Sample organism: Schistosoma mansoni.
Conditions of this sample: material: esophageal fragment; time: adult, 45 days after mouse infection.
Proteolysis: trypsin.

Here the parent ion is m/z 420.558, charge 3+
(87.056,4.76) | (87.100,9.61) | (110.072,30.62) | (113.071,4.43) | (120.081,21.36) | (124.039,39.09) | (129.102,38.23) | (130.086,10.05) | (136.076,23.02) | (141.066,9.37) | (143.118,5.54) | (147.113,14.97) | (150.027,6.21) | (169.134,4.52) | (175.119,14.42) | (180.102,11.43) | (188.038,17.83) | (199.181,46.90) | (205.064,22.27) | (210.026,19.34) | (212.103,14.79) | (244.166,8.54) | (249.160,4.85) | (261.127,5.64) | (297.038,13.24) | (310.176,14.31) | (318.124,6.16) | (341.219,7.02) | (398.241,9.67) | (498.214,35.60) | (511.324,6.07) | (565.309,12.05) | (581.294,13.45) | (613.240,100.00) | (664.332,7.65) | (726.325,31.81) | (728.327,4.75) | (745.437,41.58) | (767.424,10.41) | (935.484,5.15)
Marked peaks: {"y1": 147.113, "y2": 244.166, "y3": 341.219, "y4": 398.241, "y5": 511.324, "y7": 745.437, "b2": 205.064, "y1-18": 129.102, "y1-17": 130.086, "b2-64": 141.066, "immonium N": 87.056, "immonium H": 110.072}
Ranking:
* GM(ox)VPNPHLGPPK	almost certain
Mods: oxidation on M2; Calculated mass: 1258.6492 Da; Stretches of unproven order: G1-M2, V3-N5, P6-H7